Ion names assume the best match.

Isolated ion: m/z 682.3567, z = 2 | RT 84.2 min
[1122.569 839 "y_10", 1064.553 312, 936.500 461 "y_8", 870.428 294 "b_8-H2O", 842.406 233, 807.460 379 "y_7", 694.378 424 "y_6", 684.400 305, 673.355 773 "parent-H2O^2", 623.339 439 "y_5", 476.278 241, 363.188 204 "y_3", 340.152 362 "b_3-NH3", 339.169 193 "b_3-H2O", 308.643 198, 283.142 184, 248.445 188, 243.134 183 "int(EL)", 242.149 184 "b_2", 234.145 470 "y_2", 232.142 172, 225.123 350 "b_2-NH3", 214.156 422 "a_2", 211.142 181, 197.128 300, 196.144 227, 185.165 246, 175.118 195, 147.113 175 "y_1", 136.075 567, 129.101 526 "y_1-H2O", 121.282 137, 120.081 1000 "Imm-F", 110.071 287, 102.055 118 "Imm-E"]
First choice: QLDAELAFLESK [confident, 99%]
Mods: none
Formula: C61H98N14O21
Calculated monoisotopic mass: 1362.7031 Da
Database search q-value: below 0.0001
Protein: Uncharacterized protein (TGME49_235990, S8GE29)
Measured neutral mass: 1362.699 Da
Order not fixed by the main ion series: Q1-L2, D3-A4, F8-L9

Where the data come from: The sample was obtained from Toxoplasma gondii ME49. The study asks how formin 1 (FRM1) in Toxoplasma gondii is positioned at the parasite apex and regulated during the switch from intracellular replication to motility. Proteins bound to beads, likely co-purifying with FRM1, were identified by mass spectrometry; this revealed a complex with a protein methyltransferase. Sample details: strain: ME49; extract: in-gel tryptic digest. The protease used was trypsin. The mass spectrometer was Orbitrap Eclipse.